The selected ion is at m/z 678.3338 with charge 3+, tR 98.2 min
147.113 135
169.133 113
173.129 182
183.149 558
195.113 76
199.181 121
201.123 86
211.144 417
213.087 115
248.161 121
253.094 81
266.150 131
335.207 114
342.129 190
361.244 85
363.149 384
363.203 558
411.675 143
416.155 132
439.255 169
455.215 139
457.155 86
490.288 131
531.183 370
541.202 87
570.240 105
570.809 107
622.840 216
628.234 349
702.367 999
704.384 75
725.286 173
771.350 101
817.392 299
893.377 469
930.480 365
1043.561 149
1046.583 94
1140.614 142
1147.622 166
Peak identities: 147.113 = y1+ +K; 248.161 = y2+ +T; 361.244 = y3+ +L; 490.288 = y4+ +E; 702.367 = y6+ +PD; 817.392 = y7+ +D; 930.480 = y8+ +I; 1043.561 = y9+ +L; 1140.614 = y10+ +P; 570.809 = y10++; 416.155 = b3+ +DYH; 531.183 = b4+ +D; 628.234 = b5+ +P; 725.286 = b6+ +P; 363.149 = b6++; 411.675 = b7++ +P; 893.377 = b8+ +A; 183.149 = PL-CO internal; 195.113 = PP internal; 211.144 = PL internal; 213.087 = DP internal; 253.094 = HD internal; 266.150 = PPA internal; 342.129 = PDE internal; 363.203 = PPPA internal; 439.255 = PLID internal; 455.215 = PDEL internal; 457.155 = DPDE internal
Plausible peptides:
#1 DYHDPPPAPLIDPDELTK [99%]
Modified residues: none
Molecular formula: C92H137N21O31
Monoisotopic mass: 2031.9789 Da
Precursor error: +0.3 ppm
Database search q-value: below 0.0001
Residues whose order the peaks leave open: D1-H3, P13-D14

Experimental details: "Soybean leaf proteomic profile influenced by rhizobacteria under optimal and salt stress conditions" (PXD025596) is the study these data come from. Sample from Glycine max. Leaf protein extracted with a plant total protein kit after methanol/acetone washes, tryptic digestion, shotgun LC-MS/MS on Orbitrap, Mascot search against soybean RefSeq. Conditions of this sample: material: leaf; setting: growth chamber, vermiculite; time: 28 days after planting. The digest was prepared with trypsin. What were the spectra measured on? Q Exactive HF.